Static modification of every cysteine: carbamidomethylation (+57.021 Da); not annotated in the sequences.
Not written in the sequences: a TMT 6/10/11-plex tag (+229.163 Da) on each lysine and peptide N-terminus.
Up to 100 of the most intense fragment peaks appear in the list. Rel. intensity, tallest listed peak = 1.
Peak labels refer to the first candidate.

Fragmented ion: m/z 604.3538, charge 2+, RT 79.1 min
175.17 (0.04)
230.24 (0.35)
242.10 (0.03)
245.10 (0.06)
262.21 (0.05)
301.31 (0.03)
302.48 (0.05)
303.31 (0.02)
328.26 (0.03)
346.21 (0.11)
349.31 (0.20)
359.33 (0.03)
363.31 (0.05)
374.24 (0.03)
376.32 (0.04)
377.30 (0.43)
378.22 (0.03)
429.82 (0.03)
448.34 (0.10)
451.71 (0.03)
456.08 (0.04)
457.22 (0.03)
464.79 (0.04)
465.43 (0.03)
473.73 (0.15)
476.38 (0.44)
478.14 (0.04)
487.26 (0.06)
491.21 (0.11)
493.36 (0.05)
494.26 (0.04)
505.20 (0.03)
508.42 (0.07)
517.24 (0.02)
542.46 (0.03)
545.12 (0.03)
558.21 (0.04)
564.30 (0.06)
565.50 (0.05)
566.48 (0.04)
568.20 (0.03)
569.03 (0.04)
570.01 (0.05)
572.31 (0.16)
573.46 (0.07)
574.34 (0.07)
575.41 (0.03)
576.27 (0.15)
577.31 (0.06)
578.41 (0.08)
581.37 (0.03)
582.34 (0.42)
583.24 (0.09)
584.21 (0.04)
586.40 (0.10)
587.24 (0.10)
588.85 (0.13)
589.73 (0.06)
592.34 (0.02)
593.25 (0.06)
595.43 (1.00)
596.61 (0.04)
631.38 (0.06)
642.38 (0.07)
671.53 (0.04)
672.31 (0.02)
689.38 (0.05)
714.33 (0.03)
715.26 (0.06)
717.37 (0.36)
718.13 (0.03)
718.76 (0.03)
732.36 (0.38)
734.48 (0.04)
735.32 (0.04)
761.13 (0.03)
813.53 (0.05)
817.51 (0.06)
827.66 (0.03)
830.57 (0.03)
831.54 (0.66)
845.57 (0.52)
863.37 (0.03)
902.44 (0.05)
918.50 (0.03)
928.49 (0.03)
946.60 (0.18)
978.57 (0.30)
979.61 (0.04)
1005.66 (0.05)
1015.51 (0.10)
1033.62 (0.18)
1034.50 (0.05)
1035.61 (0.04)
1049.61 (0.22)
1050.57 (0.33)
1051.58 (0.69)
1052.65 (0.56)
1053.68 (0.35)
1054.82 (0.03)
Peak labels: 175.17 -> y1; 262.21 -> y2; 363.31 -> y3; 491.21 -> y4; 732.36 -> y6; 831.54 -> y7; 377.30 -> b1; 476.38 -> b2; 717.37 -> b4; 845.57 -> b5; 946.60 -> b6; 1033.62 -> b7; 346.21 -> y3-17; 813.53 -> y7-18; 928.49 -> b6-18; 1015.51 -> b7-18; 349.31 -> a1; 448.34 -> a2; 576.27 -> a3; 1005.66 -> a7; 586.40 -> b3-18 or y5-18; 595.43 -> prec-18^2; 378.22 -> b1 iso1; 1034.50 -> b7 iso1
Potential peptides:
1) FVQLQTSR - secure
Monoisotopic mass: 1206.6924 Da
Mass error: +0.6 ppm
Share of listed intensity explained: 45%
Bonds covered: 6 of 7
Source protein: Uncharacterized protein (PAPYR_5158, A0ABQ8UI33)
Protein positions: 291-298
Residues whose order the peaks leave open: Q3-L4

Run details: The sample derives from Paratrimastix pyriformis. Experimental condition: material: cells; tmt channels: differential centrifugation subcellular fractions (LOPIT). Proteolytic enzyme: trypsin. Fragmentation: CID; instrument: Orbitrap Fusion. Fragments were measured at unit resolution, so match them within 0.5 m/z.